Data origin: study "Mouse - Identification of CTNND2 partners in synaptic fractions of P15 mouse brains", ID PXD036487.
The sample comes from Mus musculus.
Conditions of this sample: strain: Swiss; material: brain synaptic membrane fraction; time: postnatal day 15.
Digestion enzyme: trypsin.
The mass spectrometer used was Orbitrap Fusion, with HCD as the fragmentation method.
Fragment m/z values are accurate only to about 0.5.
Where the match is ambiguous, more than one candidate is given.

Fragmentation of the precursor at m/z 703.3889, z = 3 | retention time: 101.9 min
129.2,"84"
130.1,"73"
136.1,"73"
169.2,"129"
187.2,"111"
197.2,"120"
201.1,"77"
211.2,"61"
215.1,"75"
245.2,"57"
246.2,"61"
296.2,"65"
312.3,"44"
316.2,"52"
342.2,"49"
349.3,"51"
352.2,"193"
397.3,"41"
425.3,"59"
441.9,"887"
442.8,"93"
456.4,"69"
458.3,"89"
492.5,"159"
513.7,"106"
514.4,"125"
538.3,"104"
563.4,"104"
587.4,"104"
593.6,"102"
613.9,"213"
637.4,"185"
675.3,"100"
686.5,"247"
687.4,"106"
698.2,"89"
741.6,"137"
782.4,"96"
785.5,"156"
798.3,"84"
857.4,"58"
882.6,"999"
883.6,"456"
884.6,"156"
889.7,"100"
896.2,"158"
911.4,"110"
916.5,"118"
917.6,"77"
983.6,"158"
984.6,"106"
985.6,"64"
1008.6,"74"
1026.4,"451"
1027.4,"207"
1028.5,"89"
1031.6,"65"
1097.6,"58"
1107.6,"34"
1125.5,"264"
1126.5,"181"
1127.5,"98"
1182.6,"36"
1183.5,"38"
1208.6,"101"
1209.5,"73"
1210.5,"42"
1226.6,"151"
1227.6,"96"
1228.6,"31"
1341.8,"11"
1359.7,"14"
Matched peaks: 246.2 is y2 | 458.3 is y4 | 587.4 is y5 | 686.5 is y6 | 785.5 is y7 | 882.6 is y8 | 441.9 is y8(2+) | 983.6 is y9 | 492.5 is y9(2+) | 215.1 is b2 | 352.2 is b3 | 782.4 is b6 | 911.4 is b7 | 456.4 is b7(2+) | 1026.4 is b8 | 513.7 is b8(2+) | 1125.5 is b9 | 563.4 is b9(2+) | 1226.6 is b10 | 613.9 is b10(2+) | 129.2 is y1-H2O | 197.2 is b2-H2O | 1008.6 is b8-H2O | 1107.6 is b9-H2O | 1208.6 is b10-H2O | 187.2 is a2 | 687.4 is y6 iso1 | 883.6 is y8 iso1 | 984.6 is y9 iso1 | 1027.4 is b8 iso1 | 1126.5 is b9 iso1 | 1209.5 is b10-H2O iso1 | 1227.6 is b10 iso1
Suggested sequence: TLHPFWEDVTPVVELVVK (high)
Formula: C101H154N22O27; Theoretical neutral mass: 2107.1354 Da; Error: +4.5 ppm; Share of listed intensity explained: 68%; Bond coverage: 12 of 17; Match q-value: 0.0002; Taxon: Mus musculus; Order taken from the database: T1-L2, P4-W6, L15-V16, V17-K18